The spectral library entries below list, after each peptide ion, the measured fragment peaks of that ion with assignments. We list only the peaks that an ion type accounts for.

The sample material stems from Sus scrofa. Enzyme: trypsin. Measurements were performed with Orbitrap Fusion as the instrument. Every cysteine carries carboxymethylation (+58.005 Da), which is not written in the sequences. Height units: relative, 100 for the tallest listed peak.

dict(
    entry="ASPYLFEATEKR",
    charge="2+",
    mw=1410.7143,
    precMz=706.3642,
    peak_list=[(131.082, 5, "a(2)"), (136.076, 12, "imm(Y)"), (158.093, 4, "y(1)-NH3"), (159.077, 6, "b(2)"), (175.119, 19, "y(1)"), (233.129, 35, "int. PY-CO"), (238.119, 6, "b(3)-H2O"), (261.125, 38, "int. PY"), (277.120, 5, "int. FE"), (303.216, 21, "y(2)"), (348.157, 7, "int. SPY"), (374.210, 22, "int. PYL"), (391.201, 11, "a(4)"), (419.198, 10, "b(4)"), (432.258, 7, "y(3)"), (497.276, 12, "y(8)(2+)"), (504.286, 4, "a(5)"), (521.278, 4, "int. PYLF"), (532.281, 7, "b(5)"), (533.308, 9, "y(4)"), (578.808, 9, "y(9)(2+)"), (604.346, 32, "y(5)"), (627.336, 95, "y(10)(2+)"), (670.855, 10, "y(11)(2+)"), (733.390, 42, "y(6)"), (880.460, 100, "y(7)"), (993.544, 73, "y(8)"), (1156.611, 26, "y(9)"), (1253.663, 13, "y(10)")]
)
Estimated confidence: 99%

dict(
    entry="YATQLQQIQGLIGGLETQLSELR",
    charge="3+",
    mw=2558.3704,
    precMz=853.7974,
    peak_list=[(171.113, 2, "int. GL"), (173.128, 8, "int. LS-CO"), (175.120, 7, "y(1)"), (201.124, 3, "int. LS"), (207.114, 3, "a(2)"), (215.139, 2, "int. LE-CO"), (228.135, 8, "int. IGG"), (230.114, 5, "int. TQ"), (235.107, 4, "b(2)"), (242.151, 6, "int. QL"), (243.134, 3, "int. LE"), (257.125, 2, "int. QQ"), (288.204, 14, "y(2)"), (299.173, 5, "int. IQG"), (336.160, 4, "b(3)"), (341.219, 2, "int. GLIG"), (357.180, 3, "int. GGLE"), (370.210, 5, "int. QLQ"), (414.235, 2, "int. ATQL"), (417.249, 11, "y(3)"), (446.204, 4, "b(4)-H2O"), (464.216, 4, "b(4)"), (498.271, 3, "int. QLQQ"), (504.281, 28, "y(4)"), (559.297, 3, "b(5)-H2O"), (577.302, 10, "b(5)"), (617.366, 18, "y(5)"), (687.348, 4, "b(6)-H2O"), (688.337, 4, "b(6)-NH3"), (705.359, 9, "b(6)"), (728.403, 2, "y(6)-NH3"), (745.426, 17, "y(6)"), (798.946, 3, "y(15)-NH3(2+)"), (815.415, 3, "b(7)-H2O"), (816.400, 4, "b(7)-NH3"), (833.420, 11, "b(7)"), (846.473, 39, "y(7)"), (928.494, 6, "b(8)-H2O"), (929.484, 6, "b(8)-NH3"), (946.505, 12, "b(8)"), (957.514, 6, "y(8)-H2O"), (975.517, 49, "y(8)"), (1074.564, 7, "b(9)"), (1088.603, 12, "y(9)"), (1113.565, 2, "b(10)-H2O"), (1114.567, 9, "b(10)-NH3"), (1131.587, 26, "b(10)"), (1145.622, 31, "y(10)"), (1184.636, 7, "y(11)-H2O"), (1185.637, 9, "y(11)-H2O M+1"), (1202.644, 100, "y(11)"), (1226.660, 3, "b(11)-H2O"), (1227.652, 6, "b(11)-NH3"), (1244.669, 15, "b(11)"), (1315.733, 24, "y(12)"), (1471.788, 3, "b(14)"), (1485.821, 6, "y(14)")]
)
Estimated confidence: 99%

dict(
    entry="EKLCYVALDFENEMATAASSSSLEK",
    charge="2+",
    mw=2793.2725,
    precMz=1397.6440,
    peak_list=[(240.134, 34, "b(2)-H2O"), (276.156, 28, "y(2)"), (353.222, 24, "b(3)-H2O"), (650.336, 48, "y(6)"), (737.373, 54, "y(7)"), (776.370, 33, "b(6)-H2O"), (794.381, 66, "b(6)"), (808.406, 91, "y(8)"), (865.419, 46, "b(7)"), (879.448, 49, "y(9)"), (978.502, 67, "b(8)"), (980.492, 93, "y(10)"), (1051.529, 60, "y(11)"), (1093.532, 87, "b(9)"), (1311.608, 34, "y(13)"), (1389.149, 100, "parent-NH3(2+)"), (1425.648, 33, "y(14)"), (1554.690, 34, "y(15)"), (1701.771, 54, "y(16)"), (1816.804, 78, "y(17)"), (1929.897, 59, "y(18)")]
)
Estimated confidence: 99%